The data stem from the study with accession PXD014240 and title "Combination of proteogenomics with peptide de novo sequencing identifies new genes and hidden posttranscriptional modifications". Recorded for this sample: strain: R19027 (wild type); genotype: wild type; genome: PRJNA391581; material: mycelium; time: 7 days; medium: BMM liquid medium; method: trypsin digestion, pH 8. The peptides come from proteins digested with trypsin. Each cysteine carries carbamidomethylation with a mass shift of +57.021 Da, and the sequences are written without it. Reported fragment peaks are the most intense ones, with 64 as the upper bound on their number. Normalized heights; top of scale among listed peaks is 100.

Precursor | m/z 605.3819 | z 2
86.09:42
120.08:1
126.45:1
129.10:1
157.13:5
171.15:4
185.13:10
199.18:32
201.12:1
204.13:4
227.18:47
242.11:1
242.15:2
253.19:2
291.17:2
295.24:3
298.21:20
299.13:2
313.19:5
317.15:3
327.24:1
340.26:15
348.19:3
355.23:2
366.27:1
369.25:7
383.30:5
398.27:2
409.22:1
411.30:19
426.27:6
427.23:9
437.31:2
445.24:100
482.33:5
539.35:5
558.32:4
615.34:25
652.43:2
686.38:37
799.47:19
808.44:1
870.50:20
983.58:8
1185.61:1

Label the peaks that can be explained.
m/z 204.13: y2 +GK
m/z 291.17: y3 +S
m/z 348.19: y4 +G
m/z 445.24: y5 +P
m/z 558.32: y6 +I
m/z 615.34: y7 +G
m/z 686.38: y8 +A
m/z 799.47: y9 +I
m/z 870.50: y10 +A
m/z 983.58: y11 +I
m/z 227.18: b2 +LL
m/z 340.26: b3 +I
m/z 411.30: b4 +A
m/z 652.43: b7 +IAG
m/z 129.10: y1-H2O
m/z 427.23: y5-H2O
m/z 199.18: a2
m/z 383.30: a4
m/z 157.13: int IA-CO
m/z 185.13: int IA
m/z 242.11: int PGS
m/z 242.15: int IAG
m/z 298.21: int LIA
m/z 299.13: int PGSG
m/z 313.19: int AIAG
m/z 355.23: int IAGI
m/z 369.25: int IAIA
m/z 86.09: imm. L/I

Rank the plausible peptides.
LLIAIAGIPGSGK - very strong

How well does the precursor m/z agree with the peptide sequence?
A theoretical m/z of 605.3819 puts the error at 0.0 ppm.

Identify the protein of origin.
Phosphoribulokinase/uridine kinase domain-containing protein (SMACR_05577, A0A8S8ZCX4), residues 29 to 41.

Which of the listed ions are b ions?
b2, b3, b4 and b7.

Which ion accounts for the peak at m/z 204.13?
The signal at m/z 204.13 corresponds to y2, namely the last 2 residues (GK), charge 1+.